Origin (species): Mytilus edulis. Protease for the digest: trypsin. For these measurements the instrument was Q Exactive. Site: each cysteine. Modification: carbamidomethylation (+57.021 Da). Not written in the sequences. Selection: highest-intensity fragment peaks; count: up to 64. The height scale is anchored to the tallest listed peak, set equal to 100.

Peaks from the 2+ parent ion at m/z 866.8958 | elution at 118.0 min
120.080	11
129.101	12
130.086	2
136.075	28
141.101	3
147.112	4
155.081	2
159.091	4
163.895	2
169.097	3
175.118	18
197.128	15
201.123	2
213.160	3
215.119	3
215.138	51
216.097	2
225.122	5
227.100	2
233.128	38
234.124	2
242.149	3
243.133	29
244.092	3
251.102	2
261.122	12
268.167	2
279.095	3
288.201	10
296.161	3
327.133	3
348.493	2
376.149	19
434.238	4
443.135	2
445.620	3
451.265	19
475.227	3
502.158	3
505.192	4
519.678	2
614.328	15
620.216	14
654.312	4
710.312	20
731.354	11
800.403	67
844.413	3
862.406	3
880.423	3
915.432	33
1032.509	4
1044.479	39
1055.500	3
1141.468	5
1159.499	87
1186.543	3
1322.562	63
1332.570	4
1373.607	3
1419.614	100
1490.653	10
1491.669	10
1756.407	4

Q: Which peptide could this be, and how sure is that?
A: ELAPYDEDWYYIR
Estimated confidence: 0.99
Other candidates: none in contention

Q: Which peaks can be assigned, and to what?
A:
y1 175.118
y2 288.201
y3 451.265
y4 614.328
y5 800.403
y6 915.432
y7 1044.479
y8 1159.499
y9 1322.562
y10 1419.614
y10++ 710.312
y11 1490.653
b2 243.133
y3-NH3 434.238
b2-H2O 225.122
b3-H2O 296.161
a2 215.138
int. AP-CO 141.101
int. AP 169.097
int. PY-CO 233.128
int. YD-CO 251.102
int. PY 261.122
int. YD 279.095
int. YY 327.133
int. PYD 376.149
int. PYDE 505.192
int. PYDED 620.216
immonium Y 136.075
immonium W 159.091
y11 isotope 1491.669

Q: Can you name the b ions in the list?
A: b2.

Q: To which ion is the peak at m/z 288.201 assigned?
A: The ion observed at m/z 288.201 is y2. It represents the last 2 residues (IR), charge 1+.

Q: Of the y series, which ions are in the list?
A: y1, y2, y3, y4, y5, y6, y7, y8, y9, y10 and y11.